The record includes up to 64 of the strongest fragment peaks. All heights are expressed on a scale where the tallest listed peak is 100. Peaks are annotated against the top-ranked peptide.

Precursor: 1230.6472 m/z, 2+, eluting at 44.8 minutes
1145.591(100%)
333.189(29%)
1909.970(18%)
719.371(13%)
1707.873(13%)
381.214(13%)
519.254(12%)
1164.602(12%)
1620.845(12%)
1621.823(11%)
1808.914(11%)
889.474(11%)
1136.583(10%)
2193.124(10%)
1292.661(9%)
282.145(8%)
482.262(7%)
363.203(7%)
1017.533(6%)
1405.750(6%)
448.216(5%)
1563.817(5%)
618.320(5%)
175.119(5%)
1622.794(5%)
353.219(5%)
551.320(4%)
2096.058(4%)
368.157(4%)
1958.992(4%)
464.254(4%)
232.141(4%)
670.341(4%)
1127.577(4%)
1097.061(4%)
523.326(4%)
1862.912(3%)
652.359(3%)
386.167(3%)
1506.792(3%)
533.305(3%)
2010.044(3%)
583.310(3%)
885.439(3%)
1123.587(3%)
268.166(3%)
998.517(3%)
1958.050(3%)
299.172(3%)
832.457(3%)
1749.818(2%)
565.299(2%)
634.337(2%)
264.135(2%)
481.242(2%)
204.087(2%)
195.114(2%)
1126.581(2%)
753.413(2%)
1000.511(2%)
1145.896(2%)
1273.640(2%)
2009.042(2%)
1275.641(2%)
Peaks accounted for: 175.119 (y_1 +R) | 232.141 (y_2 +G) | 333.189 (y_3 +T) | 448.216 (y_4 +D) | 519.254 (y_5 +A) | 618.320 (y_6 +V) | 719.371 (y_7 +T) | 832.457 (y_8 +I) | 889.474 (y_9 +G) | 1017.533 (y_10 +Q) | 1164.602 (y_11 +F) | 1292.661 (y_12 +Q) | 1405.750 (y_13 +L) | 268.166 (b_3 +GLP) | 551.320 (b_6 +PSV) | 753.413 (b_8 +TT) | 1000.511 (y_10-17) | 1275.641 (y_12-17) | 533.305 (b_6-18) | 523.326 (a_6) | 264.135 (internal PPS-18) | 282.145 (internal PPS) | 299.172 (internal QGI) | 381.214 (internal PPSV) | 482.262 (internal PPSVT) | 583.310 (internal PPSVTT)
Best hit: GLPPSVTTSGGVLQFQGITVADTGR isolated at M+2
Probability correct: 99%
Modified residues: none
Chemical formula: C107H176N30O36
Calculated mass: 2457.2864 Da
Intensity explained: 38%
Bond coverage: 16 of 24
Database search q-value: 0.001

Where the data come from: Cleavage enzyme: trypsin. The measurements were made on Q Exactive HF.